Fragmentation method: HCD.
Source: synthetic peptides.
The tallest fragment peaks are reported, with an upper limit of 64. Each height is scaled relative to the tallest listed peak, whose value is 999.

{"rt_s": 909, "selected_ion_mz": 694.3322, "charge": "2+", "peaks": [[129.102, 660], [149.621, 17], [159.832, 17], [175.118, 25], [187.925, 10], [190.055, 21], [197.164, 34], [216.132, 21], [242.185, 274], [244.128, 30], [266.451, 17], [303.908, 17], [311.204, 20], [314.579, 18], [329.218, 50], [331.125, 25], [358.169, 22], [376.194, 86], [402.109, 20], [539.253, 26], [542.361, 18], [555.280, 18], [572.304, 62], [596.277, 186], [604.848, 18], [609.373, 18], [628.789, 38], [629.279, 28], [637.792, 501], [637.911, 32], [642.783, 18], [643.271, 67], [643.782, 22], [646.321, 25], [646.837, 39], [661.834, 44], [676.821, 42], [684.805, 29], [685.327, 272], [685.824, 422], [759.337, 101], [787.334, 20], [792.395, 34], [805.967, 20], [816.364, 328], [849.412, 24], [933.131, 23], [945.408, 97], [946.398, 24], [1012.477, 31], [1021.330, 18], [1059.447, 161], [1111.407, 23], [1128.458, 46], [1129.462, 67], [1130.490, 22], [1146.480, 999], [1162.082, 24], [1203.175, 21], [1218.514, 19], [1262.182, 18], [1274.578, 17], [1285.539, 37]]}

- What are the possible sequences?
  IKSNEGYGYSNR
Assignment confidence: firm

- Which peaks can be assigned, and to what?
  m/z 1146.480: y10+
m/z 637.792: y11++
m/z 685.824: precursor-NH3++
m/z 816.364: y7+
m/z 242.185: b2+
m/z 685.327: precursor-H2O++
m/z 596.277: y5+
m/z 1059.447: y9+
m/z 759.337: y6+
m/z 945.408: y8+
m/z 376.194: y3+
m/z 1129.462: y10-NH3+
m/z 572.304: b5+
m/z 329.218: b3+
m/z 1128.458: y10-H2O+
m/z 628.789: y11-H2O++
m/z 792.395: b7+
m/z 1012.477: b9+
m/z 629.279: y11-NH3++
m/z 539.253: y4+
m/z 175.118: y1+
m/z 331.125: int(SNE)
m/z 849.412: b8+
m/z 216.132: int(KS)
m/z 311.204: b3-H2O+
m/z 555.280: b5-NH3+
m/z 1274.578: y11+

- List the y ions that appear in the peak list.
  y1, y3, y4, y5, y6, y7, y8, y9, y10 and y11.

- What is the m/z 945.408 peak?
  For m/z 945.408, the assignment is y8+: the last 8 residues (EGYGYSNR), charge 1+.

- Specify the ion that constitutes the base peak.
  m/z 1146.480 represents y10+, namely the last 10 residues (SNEGYGYSNR), charge 1+.